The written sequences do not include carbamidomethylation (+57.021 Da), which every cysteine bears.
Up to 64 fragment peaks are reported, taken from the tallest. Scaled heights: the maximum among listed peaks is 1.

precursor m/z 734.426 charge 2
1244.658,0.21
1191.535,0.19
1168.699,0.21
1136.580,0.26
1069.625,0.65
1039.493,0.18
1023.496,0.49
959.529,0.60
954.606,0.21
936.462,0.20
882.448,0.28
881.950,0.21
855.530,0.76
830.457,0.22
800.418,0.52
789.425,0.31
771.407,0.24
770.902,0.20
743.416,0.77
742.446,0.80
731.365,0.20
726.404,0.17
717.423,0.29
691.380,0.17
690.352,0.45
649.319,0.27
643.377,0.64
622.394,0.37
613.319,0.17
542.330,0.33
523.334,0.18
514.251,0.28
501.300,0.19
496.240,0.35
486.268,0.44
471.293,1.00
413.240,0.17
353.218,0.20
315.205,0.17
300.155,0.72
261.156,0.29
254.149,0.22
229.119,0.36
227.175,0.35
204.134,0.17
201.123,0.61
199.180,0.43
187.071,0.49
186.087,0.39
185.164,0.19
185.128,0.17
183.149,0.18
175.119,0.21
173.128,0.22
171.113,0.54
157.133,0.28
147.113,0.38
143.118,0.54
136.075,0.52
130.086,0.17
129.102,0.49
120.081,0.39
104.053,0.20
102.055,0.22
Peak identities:
102.055	a1
129.102	y1-H2O
130.086	y1-NH3
147.113	y1
187.071	b2
261.156	y2
300.155	b3
471.293	y4
496.240	b5-H2O
514.251	b5
542.330	y5
613.319	b6
643.377	y6
726.404	b7
742.446	y7
855.530	y8
954.606	y9
1069.625	y10
1168.699	y11
Peptide call: EGLVDVIVTAPINK (0.99)
Modifications: none; Theoretical neutral mass: 1466.8344 Da; Intensity explained: 37%; Source protein: 4-hydroxythreonine-4-phosphate dehydrogenase PdxA (pdxA, A0A415A8P8); Protein's organism: Bacteroides intestinalis

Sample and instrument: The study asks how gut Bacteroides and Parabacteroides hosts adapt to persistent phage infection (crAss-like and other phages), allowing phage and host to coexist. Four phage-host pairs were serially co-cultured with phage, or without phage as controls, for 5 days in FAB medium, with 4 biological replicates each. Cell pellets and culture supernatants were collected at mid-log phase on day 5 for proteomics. Pellets and lyophilized supernatants were lysed in SDS/TEAB, reduced with DTT, alkylated with IAA and trypsin-digested on S-Trap columns. 1D nanoLC-MS/MS ran on a 75 cm C18 column with a 140 min gradient on an Orbitrap Exploris 480, top-15 DDA. Protein digestion was performed with trypsin. How were the spectra acquired? On Orbitrap Exploris 480, using HCD.